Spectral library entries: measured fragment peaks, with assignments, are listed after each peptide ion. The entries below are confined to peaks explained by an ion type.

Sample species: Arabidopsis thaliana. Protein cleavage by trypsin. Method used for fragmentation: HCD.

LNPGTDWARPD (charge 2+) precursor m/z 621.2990
155.081 = 26% = int PG
200.140 = 18% = a2
211.108 = 12% = b2-NH3
228.134 = 27% = b2
231.096 = 19% = y2
371.155 = 17% = int PGTD
458.235 = 25% = y4
498.730 = 24% = y9-H2O^2+
507.736 = 29% = y9^2+
644.314 = 67% = y5
759.343 = 36% = y6
784.370 = 16% = b7
860.389 = 37% = y7
899.398 = 20% = y8-H2O
917.412 = 99% = y8
1014.459 = 100% = y9
Chance of being right: 99%

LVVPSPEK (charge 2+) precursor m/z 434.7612
102.055 = 7% = E immonium
129.102 = 27% = y1-H2O
130.086 = 12% = y1-NH3
147.113 = 25% = y1
157.097 = 5% = int PS-CO
169.134 = 7% = int VP-CO
185.092 = 9% = int PS
185.165 = 100% = a2
197.129 = 9% = int VP
199.108 = 11% = int PE-CO
213.160 = 50% = b2
227.103 = 27% = int PE
258.144 = 10% = y2-H2O
276.156 = 12% = y2
279.149 = 5% = y5^2+
296.124 = 6% = int SPE-H2O
314.133 = 4% = int SPE
355.198 = 9% = y3-H2O
373.208 = 98% = y3
411.188 = 7% = int PSPE
442.230 = 6% = y4-H2O
460.240 = 32% = y4
539.281 = 11% = y5-H2O
557.293 = 41% = y5
656.358 = 14% = y6
Chance of being right: 99%